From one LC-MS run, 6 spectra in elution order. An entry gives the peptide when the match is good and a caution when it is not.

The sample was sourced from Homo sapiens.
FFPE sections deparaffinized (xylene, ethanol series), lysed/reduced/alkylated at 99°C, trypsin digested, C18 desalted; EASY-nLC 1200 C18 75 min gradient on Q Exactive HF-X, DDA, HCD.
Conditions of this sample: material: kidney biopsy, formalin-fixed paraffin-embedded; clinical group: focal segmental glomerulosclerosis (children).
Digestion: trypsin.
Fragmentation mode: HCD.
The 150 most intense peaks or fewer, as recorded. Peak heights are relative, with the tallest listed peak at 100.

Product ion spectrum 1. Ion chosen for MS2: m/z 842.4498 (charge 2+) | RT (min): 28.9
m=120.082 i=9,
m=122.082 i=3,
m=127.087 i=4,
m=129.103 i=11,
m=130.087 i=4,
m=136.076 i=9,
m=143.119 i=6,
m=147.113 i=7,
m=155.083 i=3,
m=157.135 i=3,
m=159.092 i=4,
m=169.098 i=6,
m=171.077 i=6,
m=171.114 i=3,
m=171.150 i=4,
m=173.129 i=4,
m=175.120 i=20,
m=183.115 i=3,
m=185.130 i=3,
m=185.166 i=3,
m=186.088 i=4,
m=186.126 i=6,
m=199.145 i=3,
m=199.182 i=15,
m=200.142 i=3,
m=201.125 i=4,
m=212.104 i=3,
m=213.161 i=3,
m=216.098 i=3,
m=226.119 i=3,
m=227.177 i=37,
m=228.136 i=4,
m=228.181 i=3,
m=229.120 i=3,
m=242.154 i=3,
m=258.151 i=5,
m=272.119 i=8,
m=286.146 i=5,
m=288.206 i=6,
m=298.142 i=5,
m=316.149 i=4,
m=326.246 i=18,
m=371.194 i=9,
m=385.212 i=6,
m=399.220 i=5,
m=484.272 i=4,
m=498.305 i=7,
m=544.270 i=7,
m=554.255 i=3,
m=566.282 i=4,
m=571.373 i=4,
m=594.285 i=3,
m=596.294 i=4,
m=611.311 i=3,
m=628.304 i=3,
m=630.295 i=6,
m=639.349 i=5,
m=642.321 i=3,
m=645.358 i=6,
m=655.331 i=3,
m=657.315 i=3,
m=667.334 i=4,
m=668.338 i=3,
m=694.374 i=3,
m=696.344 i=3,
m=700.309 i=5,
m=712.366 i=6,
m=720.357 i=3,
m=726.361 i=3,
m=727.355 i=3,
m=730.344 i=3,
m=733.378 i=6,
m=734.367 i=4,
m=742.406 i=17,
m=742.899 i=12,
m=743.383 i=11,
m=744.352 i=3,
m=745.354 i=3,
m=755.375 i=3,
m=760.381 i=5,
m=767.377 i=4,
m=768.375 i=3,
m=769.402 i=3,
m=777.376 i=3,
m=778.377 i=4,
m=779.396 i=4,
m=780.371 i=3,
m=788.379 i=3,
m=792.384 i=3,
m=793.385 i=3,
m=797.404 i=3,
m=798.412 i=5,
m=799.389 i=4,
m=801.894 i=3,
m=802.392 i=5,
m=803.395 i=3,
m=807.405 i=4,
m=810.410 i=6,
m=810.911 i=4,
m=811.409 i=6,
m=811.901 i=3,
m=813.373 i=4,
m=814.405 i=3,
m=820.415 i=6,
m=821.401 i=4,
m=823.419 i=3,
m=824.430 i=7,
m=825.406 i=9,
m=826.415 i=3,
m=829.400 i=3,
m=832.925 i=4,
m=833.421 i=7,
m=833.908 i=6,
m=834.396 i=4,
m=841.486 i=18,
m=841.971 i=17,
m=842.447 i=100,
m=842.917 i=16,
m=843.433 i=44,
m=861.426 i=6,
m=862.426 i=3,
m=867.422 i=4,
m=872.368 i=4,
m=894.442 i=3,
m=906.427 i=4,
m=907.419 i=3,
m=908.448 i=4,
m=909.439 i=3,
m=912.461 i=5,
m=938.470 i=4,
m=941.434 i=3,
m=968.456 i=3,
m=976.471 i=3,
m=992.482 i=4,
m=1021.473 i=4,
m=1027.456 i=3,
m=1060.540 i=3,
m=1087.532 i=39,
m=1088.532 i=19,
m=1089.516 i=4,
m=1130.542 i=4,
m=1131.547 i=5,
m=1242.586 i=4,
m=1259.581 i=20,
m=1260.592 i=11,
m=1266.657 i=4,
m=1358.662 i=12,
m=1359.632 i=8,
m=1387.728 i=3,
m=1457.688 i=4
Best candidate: LLVVD(cam)PETDEQLQK - 0.90
Matched intensity: 35%
Organism: Homo sapiens
Assignments: y1 at 147.113, y5 at 645.358, y6 at 760.381, y7 at 861.426, y9 at 1087.532, y9++ at 544.270, y10 at 1259.581, y10++ at 630.295, y11 at 1358.662, b2 at 227.177, b3 at 326.246, y1-H2O at 129.103, y1-NH3 at 130.087, y4-H2O at 498.305, y12-H2O++ at 720.357, a2 at 199.182, precursor++ at 842.447, int. VVD(cam) at 371.194, b2 isotope at 228.181, y7 isotope at 862.426, y9 isotope at 1088.532, y10 isotope at 1260.592

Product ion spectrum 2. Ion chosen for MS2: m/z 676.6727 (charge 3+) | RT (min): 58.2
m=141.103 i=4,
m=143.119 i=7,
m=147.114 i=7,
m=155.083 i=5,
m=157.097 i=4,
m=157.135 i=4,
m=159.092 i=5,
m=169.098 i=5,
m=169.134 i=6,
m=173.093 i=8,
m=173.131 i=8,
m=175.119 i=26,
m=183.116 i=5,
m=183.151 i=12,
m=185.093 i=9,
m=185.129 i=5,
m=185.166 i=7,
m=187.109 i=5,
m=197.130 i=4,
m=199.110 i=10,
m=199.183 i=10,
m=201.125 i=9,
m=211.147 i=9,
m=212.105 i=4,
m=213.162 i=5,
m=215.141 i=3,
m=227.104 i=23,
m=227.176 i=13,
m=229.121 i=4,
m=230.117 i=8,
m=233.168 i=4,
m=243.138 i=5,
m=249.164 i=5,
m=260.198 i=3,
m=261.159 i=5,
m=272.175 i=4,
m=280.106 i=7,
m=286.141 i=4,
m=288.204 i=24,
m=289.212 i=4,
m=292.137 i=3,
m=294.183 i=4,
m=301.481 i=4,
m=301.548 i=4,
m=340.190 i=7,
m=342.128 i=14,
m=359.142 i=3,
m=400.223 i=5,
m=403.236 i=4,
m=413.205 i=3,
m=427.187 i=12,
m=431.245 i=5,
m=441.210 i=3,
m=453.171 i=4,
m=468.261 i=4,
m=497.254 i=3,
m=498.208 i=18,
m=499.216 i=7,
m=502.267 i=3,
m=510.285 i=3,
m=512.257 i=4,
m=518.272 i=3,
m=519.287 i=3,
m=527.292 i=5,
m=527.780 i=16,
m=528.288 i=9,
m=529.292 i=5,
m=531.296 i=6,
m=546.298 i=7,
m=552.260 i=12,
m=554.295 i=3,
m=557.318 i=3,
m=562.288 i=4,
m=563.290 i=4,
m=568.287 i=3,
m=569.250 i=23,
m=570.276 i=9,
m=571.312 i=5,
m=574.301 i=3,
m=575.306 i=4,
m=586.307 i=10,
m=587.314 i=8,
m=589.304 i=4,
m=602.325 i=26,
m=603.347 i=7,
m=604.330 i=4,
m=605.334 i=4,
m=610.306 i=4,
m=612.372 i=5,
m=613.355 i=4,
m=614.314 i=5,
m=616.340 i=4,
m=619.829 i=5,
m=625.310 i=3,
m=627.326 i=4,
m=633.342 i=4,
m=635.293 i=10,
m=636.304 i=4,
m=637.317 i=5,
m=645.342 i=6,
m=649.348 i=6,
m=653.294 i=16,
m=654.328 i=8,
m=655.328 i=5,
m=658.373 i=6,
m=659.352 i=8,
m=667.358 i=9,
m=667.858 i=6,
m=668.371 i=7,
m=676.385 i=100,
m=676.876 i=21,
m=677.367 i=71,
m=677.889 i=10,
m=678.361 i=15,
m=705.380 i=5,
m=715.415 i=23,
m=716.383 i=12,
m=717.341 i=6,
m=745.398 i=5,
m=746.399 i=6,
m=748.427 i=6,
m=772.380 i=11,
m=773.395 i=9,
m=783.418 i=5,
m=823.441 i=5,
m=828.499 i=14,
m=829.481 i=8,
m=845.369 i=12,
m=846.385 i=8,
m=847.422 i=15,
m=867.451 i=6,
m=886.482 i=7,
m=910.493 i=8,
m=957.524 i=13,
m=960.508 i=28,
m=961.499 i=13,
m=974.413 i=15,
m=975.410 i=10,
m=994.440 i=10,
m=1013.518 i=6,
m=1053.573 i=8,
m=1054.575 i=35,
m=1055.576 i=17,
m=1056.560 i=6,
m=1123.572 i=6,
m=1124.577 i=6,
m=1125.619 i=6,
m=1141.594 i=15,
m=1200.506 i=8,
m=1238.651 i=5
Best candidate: (fo)-GGHFAAFEEPELLAQDIR - 0.70 or something else - 0.30
Assignments: y1 at 175.119, y2 at 288.204, y3 at 403.236, y4 at 531.296, y5 at 602.325, y6 at 715.415, y7 at 828.499, y8 at 957.524, y9 at 1054.575, b3 at 280.106, b5 at 498.208, b6 at 569.250, b8 at 845.369, b9 at 974.413, b11 at 1200.506, y9-NH3++ at 519.287, int. PEL at 340.190, b5 isotope at 499.216, b9 isotope at 975.410, y9 isotope at 1055.576

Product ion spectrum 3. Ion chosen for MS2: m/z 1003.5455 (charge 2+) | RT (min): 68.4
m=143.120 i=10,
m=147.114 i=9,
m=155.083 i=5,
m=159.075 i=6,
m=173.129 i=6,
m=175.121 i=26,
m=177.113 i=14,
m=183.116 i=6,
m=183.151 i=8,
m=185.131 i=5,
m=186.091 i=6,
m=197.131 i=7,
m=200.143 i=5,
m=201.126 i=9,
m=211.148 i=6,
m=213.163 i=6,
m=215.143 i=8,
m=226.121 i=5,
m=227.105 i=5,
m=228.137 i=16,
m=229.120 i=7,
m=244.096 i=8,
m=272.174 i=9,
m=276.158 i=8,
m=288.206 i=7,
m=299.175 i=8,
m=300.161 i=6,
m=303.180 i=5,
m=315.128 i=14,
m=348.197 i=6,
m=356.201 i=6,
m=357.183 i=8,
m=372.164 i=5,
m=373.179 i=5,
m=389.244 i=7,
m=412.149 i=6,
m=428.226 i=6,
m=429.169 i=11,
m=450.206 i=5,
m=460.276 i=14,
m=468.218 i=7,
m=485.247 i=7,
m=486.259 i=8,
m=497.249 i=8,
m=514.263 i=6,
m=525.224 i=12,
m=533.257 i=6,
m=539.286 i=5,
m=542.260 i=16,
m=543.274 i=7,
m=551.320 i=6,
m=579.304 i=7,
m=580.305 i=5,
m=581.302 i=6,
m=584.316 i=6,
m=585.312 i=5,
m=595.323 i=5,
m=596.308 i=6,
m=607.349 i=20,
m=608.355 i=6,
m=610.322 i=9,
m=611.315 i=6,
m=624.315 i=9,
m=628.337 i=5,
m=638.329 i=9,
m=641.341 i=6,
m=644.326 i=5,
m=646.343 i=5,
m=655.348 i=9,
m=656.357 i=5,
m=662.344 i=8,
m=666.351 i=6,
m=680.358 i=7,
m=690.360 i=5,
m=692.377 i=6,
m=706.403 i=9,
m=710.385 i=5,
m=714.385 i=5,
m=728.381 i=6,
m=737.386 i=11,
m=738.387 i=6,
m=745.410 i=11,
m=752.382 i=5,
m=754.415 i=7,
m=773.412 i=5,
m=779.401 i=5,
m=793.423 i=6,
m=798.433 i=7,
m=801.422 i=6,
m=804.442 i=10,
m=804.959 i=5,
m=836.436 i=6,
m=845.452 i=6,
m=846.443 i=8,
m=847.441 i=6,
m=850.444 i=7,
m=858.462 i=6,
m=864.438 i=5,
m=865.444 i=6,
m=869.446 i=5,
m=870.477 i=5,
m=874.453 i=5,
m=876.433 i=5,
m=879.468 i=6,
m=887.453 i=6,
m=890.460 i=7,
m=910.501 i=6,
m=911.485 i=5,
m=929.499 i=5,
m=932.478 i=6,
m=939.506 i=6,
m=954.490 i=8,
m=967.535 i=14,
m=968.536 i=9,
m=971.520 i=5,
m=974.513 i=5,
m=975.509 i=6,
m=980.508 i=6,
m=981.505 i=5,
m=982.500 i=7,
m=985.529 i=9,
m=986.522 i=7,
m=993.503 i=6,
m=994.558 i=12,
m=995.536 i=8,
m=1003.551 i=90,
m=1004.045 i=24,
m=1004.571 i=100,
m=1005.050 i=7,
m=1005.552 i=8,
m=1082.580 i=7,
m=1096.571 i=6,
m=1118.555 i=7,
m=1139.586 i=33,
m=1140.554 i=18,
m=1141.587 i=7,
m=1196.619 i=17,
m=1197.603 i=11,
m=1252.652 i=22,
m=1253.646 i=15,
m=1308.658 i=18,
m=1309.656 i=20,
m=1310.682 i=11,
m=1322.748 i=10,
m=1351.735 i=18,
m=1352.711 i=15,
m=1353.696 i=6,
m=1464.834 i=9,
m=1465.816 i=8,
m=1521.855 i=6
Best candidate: LNAGE(cam)IVIGDGGFVFALEK - 0.75 or something else - 0.25
Assignments: y1 at 147.114, y2 at 276.158, y3 at 389.244, y4 at 460.276, y5 at 607.349, y8 at 910.501, y9 at 967.535, y11 at 1139.586, y12 at 1252.652, y13 at 1351.735, y14 at 1464.834, b2 at 228.137, b3 at 299.175, b4 at 356.201, b5 at 542.260, b6 at 655.348, b7 at 754.415, b11 at 1096.571, y16-H2O++ at 845.452, b6-NH3 at 638.329, b7-NH3 at 737.386, a2 at 200.143, a5 at 514.263, int. GE(cam)I at 357.183, y5 isotope at 608.355, b6 isotope at 656.357, b7-NH3 isotope at 738.387, y9 isotope at 968.536, y12 isotope at 1253.646

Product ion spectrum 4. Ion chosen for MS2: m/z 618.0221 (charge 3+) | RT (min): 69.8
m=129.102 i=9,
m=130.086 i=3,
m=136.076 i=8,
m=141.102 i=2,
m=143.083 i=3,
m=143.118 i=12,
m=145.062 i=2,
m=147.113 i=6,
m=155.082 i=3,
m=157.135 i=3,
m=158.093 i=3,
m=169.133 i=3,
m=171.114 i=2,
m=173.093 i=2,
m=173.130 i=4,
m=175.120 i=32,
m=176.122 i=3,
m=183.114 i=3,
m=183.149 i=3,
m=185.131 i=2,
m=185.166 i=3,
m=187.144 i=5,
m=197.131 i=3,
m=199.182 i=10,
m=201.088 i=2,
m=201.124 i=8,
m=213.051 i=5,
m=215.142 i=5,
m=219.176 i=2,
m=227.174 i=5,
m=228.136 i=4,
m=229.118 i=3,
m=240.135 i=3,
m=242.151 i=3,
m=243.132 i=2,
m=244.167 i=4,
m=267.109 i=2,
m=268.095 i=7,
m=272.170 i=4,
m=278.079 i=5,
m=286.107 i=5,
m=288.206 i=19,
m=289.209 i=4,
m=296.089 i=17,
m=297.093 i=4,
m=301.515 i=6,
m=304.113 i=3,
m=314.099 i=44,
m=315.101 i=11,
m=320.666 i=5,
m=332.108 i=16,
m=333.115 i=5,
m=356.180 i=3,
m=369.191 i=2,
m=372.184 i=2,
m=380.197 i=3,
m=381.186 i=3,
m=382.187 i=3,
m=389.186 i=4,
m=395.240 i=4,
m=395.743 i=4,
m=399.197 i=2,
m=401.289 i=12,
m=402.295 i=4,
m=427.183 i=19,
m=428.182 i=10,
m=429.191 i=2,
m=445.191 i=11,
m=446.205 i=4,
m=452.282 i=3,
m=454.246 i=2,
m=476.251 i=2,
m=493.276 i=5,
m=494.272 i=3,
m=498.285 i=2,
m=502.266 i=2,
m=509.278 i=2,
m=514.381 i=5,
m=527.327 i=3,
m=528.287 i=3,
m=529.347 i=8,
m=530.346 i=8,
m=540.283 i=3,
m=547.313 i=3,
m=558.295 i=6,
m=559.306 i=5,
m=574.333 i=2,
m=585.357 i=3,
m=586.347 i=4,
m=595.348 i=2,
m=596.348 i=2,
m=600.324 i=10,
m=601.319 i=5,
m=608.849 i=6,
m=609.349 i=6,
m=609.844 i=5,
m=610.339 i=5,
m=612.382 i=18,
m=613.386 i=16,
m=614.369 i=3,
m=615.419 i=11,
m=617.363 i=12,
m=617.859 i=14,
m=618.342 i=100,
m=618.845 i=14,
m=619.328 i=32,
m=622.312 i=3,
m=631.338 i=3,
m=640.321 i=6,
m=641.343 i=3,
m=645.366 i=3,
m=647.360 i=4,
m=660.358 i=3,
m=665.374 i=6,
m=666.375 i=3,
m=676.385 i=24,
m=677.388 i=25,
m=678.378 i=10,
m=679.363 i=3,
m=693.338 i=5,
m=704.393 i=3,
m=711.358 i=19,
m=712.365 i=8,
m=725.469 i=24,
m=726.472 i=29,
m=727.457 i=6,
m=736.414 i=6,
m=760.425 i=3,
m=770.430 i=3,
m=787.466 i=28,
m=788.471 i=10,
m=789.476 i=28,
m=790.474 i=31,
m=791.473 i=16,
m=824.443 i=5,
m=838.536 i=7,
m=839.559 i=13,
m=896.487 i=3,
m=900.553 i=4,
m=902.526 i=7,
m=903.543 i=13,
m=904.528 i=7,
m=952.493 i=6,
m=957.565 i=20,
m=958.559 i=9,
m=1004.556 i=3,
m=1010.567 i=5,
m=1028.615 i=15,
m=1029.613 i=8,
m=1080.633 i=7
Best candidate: EHLLM(ox)ALAGID(cam)TLLIR - 0.90
Matched intensity: 22%
Organism: Homo sapiens
Assignments: y1 at 175.120, y2 at 288.206, y3 at 401.289, y4 at 514.381, y5 at 615.419, y6 at 787.466, y7 at 900.553, y8 at 957.565, y9 at 1028.615, b2 at 267.109, b3 at 380.197, b4 at 493.276, b5 at 640.321, b5++ at 320.666, b6 at 711.358, b6++ at 356.180, b7 at 824.443, b9 at 952.493, y1-NH3 at 158.093, y6-NH3 at 770.430, b5-H2O at 622.312, b6-H2O at 693.338, int. LAG at 242.151, y1 isotope at 176.122, y2 isotope at 289.209, y3 isotope at 402.295, b6 isotope at 712.365, y6 isotope at 788.471, y8 isotope at 958.559, y9 isotope at 1029.613

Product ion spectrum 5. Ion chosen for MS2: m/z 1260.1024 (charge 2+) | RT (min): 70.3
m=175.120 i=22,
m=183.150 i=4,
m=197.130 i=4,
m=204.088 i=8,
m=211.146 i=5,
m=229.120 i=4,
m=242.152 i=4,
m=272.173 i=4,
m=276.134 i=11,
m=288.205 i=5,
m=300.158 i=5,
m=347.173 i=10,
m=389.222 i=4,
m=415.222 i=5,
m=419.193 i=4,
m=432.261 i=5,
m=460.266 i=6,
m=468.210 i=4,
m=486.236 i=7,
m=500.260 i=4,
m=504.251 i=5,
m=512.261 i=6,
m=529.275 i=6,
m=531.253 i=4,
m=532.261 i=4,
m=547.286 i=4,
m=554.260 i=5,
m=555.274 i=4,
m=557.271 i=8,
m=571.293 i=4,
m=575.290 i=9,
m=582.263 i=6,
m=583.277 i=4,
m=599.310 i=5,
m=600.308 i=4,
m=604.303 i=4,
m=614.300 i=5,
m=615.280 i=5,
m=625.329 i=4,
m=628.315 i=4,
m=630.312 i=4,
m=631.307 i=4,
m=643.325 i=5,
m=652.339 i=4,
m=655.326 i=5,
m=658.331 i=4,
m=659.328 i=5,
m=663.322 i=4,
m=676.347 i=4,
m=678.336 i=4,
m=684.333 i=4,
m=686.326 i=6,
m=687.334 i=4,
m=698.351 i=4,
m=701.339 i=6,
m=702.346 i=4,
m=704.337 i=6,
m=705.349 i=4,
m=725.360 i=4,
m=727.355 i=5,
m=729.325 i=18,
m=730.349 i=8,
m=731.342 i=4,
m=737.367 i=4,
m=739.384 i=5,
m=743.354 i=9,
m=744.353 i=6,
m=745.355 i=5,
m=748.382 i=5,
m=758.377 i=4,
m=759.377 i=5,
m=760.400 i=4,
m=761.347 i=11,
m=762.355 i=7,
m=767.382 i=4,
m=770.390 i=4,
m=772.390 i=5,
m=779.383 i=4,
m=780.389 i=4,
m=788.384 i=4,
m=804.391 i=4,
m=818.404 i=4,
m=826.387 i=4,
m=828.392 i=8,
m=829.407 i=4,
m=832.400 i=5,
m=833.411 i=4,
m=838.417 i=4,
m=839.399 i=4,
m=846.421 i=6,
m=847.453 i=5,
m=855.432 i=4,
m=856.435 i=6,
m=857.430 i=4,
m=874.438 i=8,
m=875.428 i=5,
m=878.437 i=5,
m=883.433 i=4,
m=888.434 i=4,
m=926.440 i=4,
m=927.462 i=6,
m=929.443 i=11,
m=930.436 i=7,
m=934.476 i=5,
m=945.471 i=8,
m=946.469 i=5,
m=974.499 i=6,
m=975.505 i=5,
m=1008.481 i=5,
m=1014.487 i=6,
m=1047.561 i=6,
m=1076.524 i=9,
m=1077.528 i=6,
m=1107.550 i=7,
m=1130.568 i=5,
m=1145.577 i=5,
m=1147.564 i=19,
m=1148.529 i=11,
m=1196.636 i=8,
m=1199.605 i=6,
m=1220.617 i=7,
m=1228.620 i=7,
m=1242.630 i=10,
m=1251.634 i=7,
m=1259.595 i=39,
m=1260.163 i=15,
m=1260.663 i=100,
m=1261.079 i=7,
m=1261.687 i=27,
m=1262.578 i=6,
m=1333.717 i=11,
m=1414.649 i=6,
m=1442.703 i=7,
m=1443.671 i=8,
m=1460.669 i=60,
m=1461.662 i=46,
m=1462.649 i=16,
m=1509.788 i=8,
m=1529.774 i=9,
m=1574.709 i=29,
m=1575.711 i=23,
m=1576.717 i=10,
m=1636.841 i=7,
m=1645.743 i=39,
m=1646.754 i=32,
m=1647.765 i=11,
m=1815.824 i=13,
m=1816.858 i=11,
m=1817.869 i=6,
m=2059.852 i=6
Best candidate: AGFALDEGIANPTDAFTVFYS(fo)ER - 0.85 or something else - 0.15
Matched intensity: 41%
Organism: Homo sapiens
Assignments: y1 at 175.120, y3 at 419.193, y4 at 582.263, y5 at 729.325, y6 at 828.392, y7 at 929.443, y8 at 1076.524, y9 at 1147.564, y10 at 1262.578, y12 at 1460.669, y13 at 1574.709, y14 at 1645.743, y16 at 1815.824, b3 at 276.134, b4 at 347.173, b5 at 460.266, b6 at 575.290, b7 at 704.337, b8 at 761.347, b9 at 874.438, b10 at 945.471, b15 at 1443.671, b6-H2O at 557.271, b7-H2O at 686.326, b9-H2O at 856.435, b10-H2O at 927.462, a5 at 432.261, a6 at 547.286, int. LD at 229.120, int. GIA at 242.152, int. ALD at 300.158, int. GFAL at 389.222, b7-H2O isotope at 687.334, b8 isotope at 762.355, b10 isotope at 946.469, y8 isotope at 1077.528, y12 isotope at 1461.662, y13 isotope at 1575.711, y13 2nd isotope at 1576.717, y14 isotope at 1646.754, y14 2nd isotope at 1647.765

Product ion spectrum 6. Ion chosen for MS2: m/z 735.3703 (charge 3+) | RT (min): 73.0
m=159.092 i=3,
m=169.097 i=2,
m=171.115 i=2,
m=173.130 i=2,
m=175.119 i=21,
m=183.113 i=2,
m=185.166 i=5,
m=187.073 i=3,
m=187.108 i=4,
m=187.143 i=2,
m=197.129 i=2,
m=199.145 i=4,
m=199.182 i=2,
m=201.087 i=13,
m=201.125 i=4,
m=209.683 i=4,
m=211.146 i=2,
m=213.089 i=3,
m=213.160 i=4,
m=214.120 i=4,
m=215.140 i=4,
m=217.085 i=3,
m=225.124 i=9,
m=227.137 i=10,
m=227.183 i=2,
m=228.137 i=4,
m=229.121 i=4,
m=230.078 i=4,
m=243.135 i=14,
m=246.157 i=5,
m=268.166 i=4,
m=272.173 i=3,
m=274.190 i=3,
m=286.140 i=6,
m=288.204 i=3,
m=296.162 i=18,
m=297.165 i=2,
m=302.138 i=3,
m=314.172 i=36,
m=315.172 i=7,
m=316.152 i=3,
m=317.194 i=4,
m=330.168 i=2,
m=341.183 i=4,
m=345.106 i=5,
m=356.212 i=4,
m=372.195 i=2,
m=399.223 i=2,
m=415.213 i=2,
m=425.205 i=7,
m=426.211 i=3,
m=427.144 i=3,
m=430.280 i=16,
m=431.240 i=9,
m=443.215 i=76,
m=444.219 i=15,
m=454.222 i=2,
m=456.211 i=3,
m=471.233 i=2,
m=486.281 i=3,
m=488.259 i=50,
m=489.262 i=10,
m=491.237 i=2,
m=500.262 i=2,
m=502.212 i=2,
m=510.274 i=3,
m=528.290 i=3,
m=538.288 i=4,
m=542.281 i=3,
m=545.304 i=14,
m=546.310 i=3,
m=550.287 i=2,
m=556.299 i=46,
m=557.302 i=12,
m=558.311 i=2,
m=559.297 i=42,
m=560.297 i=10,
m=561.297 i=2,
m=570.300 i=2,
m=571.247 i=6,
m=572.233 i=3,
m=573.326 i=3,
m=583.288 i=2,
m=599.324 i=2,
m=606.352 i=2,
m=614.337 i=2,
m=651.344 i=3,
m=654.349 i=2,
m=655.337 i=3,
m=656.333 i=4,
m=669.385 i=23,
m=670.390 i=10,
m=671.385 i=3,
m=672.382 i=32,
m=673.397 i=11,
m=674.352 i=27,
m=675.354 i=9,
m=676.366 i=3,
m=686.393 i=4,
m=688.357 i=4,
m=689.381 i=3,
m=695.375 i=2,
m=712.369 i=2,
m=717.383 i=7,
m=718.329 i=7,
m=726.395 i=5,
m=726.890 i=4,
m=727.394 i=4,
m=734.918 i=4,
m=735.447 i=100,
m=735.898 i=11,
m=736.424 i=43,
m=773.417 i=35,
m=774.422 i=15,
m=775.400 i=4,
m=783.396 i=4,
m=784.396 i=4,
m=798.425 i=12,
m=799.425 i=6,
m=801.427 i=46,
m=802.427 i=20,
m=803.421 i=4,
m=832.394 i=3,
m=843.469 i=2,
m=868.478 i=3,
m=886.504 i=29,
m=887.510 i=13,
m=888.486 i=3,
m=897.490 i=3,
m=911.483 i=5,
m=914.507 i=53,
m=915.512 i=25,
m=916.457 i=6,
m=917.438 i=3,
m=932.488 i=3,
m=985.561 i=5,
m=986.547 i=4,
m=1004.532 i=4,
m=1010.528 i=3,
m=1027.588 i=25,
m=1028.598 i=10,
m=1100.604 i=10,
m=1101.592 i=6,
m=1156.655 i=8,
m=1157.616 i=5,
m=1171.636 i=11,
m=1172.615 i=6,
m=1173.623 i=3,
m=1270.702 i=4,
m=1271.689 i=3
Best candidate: (fo)-VVNDDFSEVADVLVEDGVVR - 0.90
Matched intensity: 19%
Organism: Homo sapiens
Assignments: y1 at 175.119, y2 at 274.190, y4 at 430.280, y5 at 545.304, y6 at 674.352, y7 at 773.417, y8 at 886.504, y9 at 985.561, y10 at 1100.604, y11 at 1171.636, y12 at 1270.702, b2 at 227.137, b3 at 341.183, b4 at 456.211, b5 at 571.247, y6-H2O at 656.333, y8-H2O at 868.478, y10-NH3++ at 542.281, a2 at 199.145, int. VAD at 286.140, int. SEV at 316.152, int. NDD at 345.106, int. ADVL at 399.223, y5 isotope at 546.310, y6 isotope at 675.354, y7 isotope at 774.422, y8 isotope at 887.510